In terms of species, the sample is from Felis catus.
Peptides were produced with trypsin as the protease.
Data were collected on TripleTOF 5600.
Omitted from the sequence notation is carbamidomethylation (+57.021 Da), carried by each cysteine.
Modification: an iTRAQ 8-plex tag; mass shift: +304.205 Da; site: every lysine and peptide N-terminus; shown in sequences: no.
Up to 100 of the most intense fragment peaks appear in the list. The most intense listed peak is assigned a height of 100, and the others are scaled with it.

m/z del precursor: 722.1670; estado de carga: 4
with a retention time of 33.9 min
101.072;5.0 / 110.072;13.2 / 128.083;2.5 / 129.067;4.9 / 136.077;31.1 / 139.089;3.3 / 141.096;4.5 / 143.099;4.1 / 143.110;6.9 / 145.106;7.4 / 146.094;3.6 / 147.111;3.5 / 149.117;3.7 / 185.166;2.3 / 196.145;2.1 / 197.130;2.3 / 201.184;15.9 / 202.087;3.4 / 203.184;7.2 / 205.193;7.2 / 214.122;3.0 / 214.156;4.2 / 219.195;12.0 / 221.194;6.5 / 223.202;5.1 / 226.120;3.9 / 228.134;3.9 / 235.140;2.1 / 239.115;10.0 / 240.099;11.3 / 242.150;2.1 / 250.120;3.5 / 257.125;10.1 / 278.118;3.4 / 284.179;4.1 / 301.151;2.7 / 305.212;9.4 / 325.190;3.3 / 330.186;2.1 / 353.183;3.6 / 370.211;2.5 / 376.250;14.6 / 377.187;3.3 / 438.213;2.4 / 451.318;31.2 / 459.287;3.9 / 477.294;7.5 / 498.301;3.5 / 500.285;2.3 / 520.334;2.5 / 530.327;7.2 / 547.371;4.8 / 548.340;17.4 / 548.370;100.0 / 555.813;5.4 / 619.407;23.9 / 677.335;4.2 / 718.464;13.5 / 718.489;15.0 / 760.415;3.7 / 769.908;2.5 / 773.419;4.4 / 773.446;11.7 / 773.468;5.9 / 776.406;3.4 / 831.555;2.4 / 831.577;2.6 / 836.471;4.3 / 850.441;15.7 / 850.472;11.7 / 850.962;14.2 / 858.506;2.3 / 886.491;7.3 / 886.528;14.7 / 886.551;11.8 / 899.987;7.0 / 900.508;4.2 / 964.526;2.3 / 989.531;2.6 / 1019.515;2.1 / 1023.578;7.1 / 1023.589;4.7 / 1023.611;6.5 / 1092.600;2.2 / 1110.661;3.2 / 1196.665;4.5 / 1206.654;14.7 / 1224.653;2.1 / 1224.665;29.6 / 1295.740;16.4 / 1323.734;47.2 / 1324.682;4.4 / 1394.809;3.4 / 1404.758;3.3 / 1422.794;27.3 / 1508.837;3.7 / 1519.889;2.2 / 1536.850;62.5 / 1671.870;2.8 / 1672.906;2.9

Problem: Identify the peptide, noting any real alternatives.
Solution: ATAPQLHSNVVNYVQQIVAPK
How sure: confident

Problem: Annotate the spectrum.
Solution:
immonium Q 101.072
immonium H 110.072
immonium Y 136.077
int QL-CO 214.156
int PQ 226.120
int VQ 228.134
int QL 242.150
int QQ 257.125
int SNV 301.151
whole tag 305.212
int QQI 370.211
b1 376.250
y1 451.318
b2-H2O 459.287
b2 477.294
a3 520.334
b3-H2O 530.327
b3 548.340
y2 548.370
b8^2 555.813
y3 619.407
int PQLHSN 677.335
b12-NH3^2 760.415
b5 773.446
y5 831.555
b6 886.528
b14^2 899.987
b7 1023.589
b8-H2O 1092.600
y19-NH3^2 1196.665
b9-H2O 1206.654
b9 1224.665
a10 1295.740
b10 1323.734
a11 1394.809
b11 1422.794
b12 1536.850

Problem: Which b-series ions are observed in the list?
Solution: b1, b2, b3, b5, b6, b7, b8, b9, b10, b11, b12 and b14.

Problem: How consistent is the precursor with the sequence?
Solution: The theoretical m/z is 722.1669, which gives an error of +0.2 ppm.

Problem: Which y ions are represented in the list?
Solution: y1, y2, y3 and y5.